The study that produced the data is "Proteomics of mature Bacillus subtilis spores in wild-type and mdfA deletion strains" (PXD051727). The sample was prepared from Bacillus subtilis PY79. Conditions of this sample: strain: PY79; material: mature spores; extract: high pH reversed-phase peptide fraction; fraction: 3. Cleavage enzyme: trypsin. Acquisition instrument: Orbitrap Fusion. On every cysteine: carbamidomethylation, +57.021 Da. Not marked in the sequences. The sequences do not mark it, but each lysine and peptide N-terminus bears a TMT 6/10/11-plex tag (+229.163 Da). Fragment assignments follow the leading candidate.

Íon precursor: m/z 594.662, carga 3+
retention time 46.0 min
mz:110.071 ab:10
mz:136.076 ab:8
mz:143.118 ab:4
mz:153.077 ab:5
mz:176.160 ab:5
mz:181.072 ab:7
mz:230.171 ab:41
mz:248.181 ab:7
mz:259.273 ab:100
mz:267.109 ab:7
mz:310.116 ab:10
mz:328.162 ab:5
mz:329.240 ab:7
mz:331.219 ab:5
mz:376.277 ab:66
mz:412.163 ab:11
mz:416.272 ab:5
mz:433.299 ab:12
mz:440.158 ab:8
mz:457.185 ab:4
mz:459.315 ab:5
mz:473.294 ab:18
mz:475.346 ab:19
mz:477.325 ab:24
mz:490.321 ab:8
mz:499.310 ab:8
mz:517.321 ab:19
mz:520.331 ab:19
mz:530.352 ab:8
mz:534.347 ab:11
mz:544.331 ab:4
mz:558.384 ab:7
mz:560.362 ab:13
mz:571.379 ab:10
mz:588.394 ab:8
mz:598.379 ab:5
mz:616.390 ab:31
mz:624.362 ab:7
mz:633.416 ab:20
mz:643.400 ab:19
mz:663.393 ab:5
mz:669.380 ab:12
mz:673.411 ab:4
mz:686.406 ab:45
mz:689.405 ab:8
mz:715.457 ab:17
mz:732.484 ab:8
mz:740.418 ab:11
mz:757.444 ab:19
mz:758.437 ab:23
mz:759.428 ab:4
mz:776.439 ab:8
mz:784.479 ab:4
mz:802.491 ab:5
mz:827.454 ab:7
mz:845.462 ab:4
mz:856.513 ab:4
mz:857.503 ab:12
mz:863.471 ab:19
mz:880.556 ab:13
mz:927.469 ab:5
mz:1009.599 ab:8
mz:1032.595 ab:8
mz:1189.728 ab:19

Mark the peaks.
* 376.277 = y1 +K
* 475.346 = y2 +V
* 329.240 = b1 +V
* 416.272 = b2 +S
* 517.321 = b3 +T
* 616.390 = b4 +V
* 715.457 = b5 +V
* 802.491 = b6 +S
* 558.384 = y3-CH4SO
* 673.411 = y4-CH4SO
* 499.310 = b3-H2O
* 598.379 = b4-H2O
* 784.479 = b6-H2O
* 588.394 = a4
* 230.171 = intact tag

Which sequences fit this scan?
* VSTVVSENDM(+15.99)VK (99%)

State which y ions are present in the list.
y1 and y2.

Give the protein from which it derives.
Aspartokinase 2 (lysC, P08495), residues 379 to 390 (not unique: other genes encoding it, 1).

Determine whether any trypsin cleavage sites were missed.
Zero missed sites.